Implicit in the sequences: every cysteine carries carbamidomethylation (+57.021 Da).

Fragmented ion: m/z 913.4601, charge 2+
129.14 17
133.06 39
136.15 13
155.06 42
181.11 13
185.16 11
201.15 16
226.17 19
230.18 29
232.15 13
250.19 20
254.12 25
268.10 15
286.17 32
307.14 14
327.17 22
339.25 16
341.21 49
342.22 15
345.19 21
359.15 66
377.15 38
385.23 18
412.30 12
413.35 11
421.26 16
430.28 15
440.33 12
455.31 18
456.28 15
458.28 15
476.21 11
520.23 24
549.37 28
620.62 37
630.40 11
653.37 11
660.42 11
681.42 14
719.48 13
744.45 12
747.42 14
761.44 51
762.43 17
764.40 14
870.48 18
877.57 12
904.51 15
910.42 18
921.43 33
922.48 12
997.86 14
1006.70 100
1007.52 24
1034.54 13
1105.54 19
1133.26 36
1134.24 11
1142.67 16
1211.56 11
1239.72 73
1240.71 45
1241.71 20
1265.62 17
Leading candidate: AADSIEPPEIQQAIESK [90%]
Modified residues: none; Molecular formula: C78H128N20O30; Bonds covered: 6 of 16; From protein: protein disulfide-isomerase (A0A913WX66); Organism: Exaiptasia diaphana; Neutral mass: 1824.906 Da; Residues whose order the peaks leave open: A1-S4, P8-E9, I10-A13, I14-K17
Peak labels: 129.14: y1-H2O; 230.18: a3; 327.17: b4-H2O; 345.19: b4; 430.28: a5; 440.33: b5-H2O; 458.28: b5; 476.21: y4; 620.62: y11++; 904.51: precursor-H2O++; 910.42: b9; 1142.67: y10; 1239.72: y11; 1240.71: y11 iso1

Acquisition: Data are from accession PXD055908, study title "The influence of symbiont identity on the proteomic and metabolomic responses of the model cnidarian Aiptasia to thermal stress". Material from Exaiptasia diaphana was analysed. Sample details: material: host tissue fraction (symbionts removed). enzyme=trypsin. MS instrument: Orbitrap Fusion Lumos | fragmentation: HCD. MS2 resolution: low (0.5 m/z tolerance).